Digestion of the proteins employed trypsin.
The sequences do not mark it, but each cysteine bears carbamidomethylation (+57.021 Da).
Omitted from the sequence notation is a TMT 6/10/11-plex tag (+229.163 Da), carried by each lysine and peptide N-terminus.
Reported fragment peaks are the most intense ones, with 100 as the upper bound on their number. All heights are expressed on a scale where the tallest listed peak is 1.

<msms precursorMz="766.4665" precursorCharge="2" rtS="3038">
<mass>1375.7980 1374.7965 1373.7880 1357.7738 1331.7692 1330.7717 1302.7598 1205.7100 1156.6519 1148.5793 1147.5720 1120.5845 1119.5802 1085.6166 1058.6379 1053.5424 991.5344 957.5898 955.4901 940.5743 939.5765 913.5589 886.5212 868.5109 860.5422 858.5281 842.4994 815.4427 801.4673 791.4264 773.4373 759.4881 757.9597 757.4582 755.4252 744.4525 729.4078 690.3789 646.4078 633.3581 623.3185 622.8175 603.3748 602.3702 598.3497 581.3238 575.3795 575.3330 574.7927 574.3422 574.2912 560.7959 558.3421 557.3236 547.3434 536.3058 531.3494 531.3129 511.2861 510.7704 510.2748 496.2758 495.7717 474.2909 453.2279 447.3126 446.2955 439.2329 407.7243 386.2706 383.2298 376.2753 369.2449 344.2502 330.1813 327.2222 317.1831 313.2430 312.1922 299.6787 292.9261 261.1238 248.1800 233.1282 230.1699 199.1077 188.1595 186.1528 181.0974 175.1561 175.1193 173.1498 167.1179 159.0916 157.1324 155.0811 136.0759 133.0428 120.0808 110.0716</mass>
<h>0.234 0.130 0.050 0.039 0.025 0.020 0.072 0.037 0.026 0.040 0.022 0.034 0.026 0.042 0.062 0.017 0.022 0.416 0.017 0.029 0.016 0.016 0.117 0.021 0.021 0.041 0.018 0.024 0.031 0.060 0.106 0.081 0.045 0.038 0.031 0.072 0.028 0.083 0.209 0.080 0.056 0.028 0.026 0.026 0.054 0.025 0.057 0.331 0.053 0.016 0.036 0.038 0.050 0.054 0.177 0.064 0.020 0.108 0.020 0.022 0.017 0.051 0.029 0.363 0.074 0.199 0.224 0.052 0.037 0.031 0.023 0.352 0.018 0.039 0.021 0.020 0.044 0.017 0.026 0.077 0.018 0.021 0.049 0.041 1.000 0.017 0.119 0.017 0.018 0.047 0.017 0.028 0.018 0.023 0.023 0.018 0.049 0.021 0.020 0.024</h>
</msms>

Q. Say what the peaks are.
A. {"imm. F": 120.0808, "int. TP-H2O": 181.0974, "int. TP": 199.1077, "whole tag": 230.1699, "int. PTL": 312.1922, "b1": 327.2222, "y1": 376.2753, "int. PTLA": 383.2298, "a2": 446.2955, "y2": 447.3126, "b2": 474.2909, "int. PTLAQ": 511.2861, "a3": 547.3434, "b3-H2O": 557.3236, "y3-NH3": 558.3421, "b3": 575.3330, "y4": 646.4078, "b5-H2O": 755.4252, "precursor-H2O++": 757.4582, "precursor-H2O++ iso1": 757.9597, "y5": 759.4881, "b5": 773.4373, "a6": 858.5281, "y6": 860.5422, "b6-H2O": 868.5109, "b6": 886.5212, "y7-H2O": 939.5765, "y7": 957.5898, "y8": 1058.6379, "b8": 1085.6166, "b9": 1156.6519, "y9": 1205.7100}

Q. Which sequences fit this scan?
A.
- PFTPTLAQAK, confident

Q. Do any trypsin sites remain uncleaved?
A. Zero.

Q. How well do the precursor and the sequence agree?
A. Theory gives m/z 766.4661; the error is then +0.6 ppm.

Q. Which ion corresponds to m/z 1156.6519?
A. mz=1156.6519; ion=b9; description=the first 9 residues (PFTPTLAQA), charge 1+

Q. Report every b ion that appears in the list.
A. b1, b2, b3, b5, b6, b8 and b9.